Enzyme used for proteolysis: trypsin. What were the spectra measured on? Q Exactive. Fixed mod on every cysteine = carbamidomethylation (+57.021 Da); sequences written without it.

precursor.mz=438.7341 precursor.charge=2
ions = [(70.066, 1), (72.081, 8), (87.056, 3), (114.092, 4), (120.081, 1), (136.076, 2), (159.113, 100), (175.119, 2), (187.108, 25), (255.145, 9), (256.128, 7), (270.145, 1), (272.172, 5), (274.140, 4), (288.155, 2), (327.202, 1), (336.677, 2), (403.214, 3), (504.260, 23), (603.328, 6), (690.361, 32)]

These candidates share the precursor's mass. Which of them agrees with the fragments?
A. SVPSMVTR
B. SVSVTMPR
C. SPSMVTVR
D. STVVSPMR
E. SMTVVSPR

B, that is, SVSVTMPR.

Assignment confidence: firm, 99%
Ions assigned: immonium P 70.066 | immonium V 72.081 | a(2) 159.113 | y(1) 175.119 | b(2) 187.108 | y(2)-NH3 255.145 | b(3)-H2O 256.128 | internal SVT-H2O 270.145 | y(2) 272.172 | b(3) 274.140 | internal SVT 288.155 | y(6)-H2O^2 336.677 | y(3) 403.214 | y(4) 504.260 | y(5) 603.328 | y(6) 690.361